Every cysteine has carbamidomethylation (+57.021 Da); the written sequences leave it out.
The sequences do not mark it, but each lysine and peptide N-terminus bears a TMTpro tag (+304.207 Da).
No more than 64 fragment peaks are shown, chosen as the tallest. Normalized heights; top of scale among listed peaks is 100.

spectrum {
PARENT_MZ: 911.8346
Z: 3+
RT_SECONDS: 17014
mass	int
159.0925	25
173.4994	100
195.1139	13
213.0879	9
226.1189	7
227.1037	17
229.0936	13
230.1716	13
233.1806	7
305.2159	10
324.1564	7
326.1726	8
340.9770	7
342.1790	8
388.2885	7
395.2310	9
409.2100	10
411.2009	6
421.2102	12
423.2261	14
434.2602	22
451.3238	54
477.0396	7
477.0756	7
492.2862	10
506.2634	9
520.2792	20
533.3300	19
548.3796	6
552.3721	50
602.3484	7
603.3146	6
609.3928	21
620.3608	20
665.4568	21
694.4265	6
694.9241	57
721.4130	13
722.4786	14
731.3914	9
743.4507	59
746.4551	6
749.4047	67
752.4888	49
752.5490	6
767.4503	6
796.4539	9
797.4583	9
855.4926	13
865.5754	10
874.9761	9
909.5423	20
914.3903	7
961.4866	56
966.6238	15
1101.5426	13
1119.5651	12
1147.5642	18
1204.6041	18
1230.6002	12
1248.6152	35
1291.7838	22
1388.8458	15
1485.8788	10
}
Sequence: EVSQ[Deamidated]PDWTPPPEVTLSLTK [99%]
Elemental formula: C112[13C]14H199N23[15N]4O39
Mass error: +1.8 ppm
Matched intensity: 66%
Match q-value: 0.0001
Protein's organism: Mus musculus
Neutral mass: 2732.482 Da
Order not fixed by the main ion series: P5-D6, P11-V13
Fragment ions:
ion	m/z
y1 +K	451.3238
y2 +T	552.3721
y3 +L	665.4568
y4 +S	752.4888
y5 +L	865.5754
y6 +T	966.6238
y9 +PEV	1291.7838
y10 +P	1388.8458
y10++	694.9241
y11++ +P	743.4507
b1 +E	434.2602
b2 +V	533.3300
b3 +S	620.3608
b4 +Q[Deamidated]	749.4047
b6 +PD	961.4866
b7 +W	1147.5642
b8 +T	1248.6152
b3-H2O	602.3484
b4-H2O	731.3914
b8-H2O	1230.6002
a4	721.4130
a7	1119.5651
internal PP	195.1139
internal PD	213.0879
internal Q[Deamidated]P	227.1037
internal PPE	324.1564
internal PEV	326.1726
internal PPPE	421.2102
internal PPEV	423.2261
internal PPPEV	520.2792
imm. W	159.0925
intact tag	305.2159

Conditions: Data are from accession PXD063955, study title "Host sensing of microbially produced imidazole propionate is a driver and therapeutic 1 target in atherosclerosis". Origin (species): Mus musculus. Cells lysed in 2% SDS/TCEP buffer with protease and phosphatase inhibitors, boiled, clarified; protein digested and analysed by LC-MS/MS on an Orbitrap Fusion, likely isobaric-labelled multiplexes with peptide fractions. Protease for the digest: trypsin. Recorded with HCD fragmentation (instrument: Orbitrap Fusion).